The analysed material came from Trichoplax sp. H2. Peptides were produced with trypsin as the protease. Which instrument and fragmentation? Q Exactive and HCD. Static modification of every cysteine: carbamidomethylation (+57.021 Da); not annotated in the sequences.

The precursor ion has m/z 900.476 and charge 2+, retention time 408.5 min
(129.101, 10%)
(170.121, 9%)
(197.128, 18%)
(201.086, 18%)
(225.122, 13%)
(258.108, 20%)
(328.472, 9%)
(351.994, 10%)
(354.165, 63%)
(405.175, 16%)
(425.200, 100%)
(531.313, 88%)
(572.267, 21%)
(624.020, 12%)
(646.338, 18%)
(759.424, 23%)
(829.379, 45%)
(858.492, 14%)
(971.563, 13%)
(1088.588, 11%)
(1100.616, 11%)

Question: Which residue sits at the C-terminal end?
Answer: It is lysine (K).

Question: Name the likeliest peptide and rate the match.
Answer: {"(pyro)-QIEAFQELVLDPTSVK": 0.99}

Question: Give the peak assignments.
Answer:
y1-H2O+: 129.101
a2+: 197.128
EA internal: 201.086
b2+: 225.122
QE internal: 258.108
b3+: 354.165
FQE internal: 405.175
b4+: 425.200
y5+: 531.313
b5+: 572.267
y6+: 646.338
y7+: 759.424
b7+: 829.379
y8+: 858.492
y9+: 971.563
y10+: 1100.616

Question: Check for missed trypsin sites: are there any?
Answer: There are none.

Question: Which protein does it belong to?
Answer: Caprin-1 dimerization domain-containing protein (TRIADDRAFT_62347, B3SDI8, Trichoplax adhaerens), residues 160 to 175.